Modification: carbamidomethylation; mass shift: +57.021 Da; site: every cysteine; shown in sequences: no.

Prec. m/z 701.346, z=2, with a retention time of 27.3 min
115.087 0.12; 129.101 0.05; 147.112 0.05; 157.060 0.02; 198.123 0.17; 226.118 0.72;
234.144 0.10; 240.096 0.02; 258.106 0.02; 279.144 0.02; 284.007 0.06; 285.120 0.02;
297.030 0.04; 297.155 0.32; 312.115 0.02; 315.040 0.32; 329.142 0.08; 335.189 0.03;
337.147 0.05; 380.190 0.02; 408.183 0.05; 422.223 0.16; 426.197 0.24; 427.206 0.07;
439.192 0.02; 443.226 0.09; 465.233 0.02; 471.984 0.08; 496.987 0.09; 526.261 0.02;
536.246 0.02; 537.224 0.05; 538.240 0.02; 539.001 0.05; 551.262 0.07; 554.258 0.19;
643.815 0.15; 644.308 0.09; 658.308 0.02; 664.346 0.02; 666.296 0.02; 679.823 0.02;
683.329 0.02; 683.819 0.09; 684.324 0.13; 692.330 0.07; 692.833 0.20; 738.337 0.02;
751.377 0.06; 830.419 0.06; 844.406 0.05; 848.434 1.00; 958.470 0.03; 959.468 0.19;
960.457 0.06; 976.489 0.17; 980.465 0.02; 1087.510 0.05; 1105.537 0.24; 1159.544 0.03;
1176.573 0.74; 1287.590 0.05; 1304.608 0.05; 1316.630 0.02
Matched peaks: {"147.112": "y1 +K", "234.144": "y2 +S", "335.189": "y3 +T", "422.223": "y4 +S", "551.262": "y5 +E", "664.346": "y6 +L", "751.377": "y7 +S", "848.434": "y8 +P", "976.489": "y9 +Q", "1105.537": "y10 +E", "1176.573": "y11 +A", "1304.608": "y12 +Q", "226.118": "b2 +PQ", "297.155": "b3 +A", "426.197": "b4 +E", "554.258": "b5 +Q", "738.337": "b7 +PS", "980.465": "b9 +LE", "129.101": "y1-H2O", "830.419": "y8-H2O", "958.470": "y9-H2O", "959.468": "y9-NH3", "1087.510": "y10-H2O", "1159.544": "y11-NH3", "1287.590": "y12-NH3", "643.815": "y12-H2O++", "644.308": "y12-NH3++", "279.144": "b3-H2O", "408.183": "b4-H2O", "536.246": "b5-H2O", "537.224": "b5-NH3", "198.123": "a2", "526.261": "a5", "692.330": "p-H2O++", "692.833": "p-NH3++", "240.096": "int EQ-H2O", "258.106": "int EQ", "329.142": "int QAE"}
Suggested sequence: PQAEQPSLESTSK, almost certain
Theoretical neutral mass: 1400.6783 Da | Share of listed intensity explained: 79% | Taxon: Homo sapiens | Residues the ladder does not order: none

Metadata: Organism of origin: Homo sapiens. Peptides were fragmented with HCD.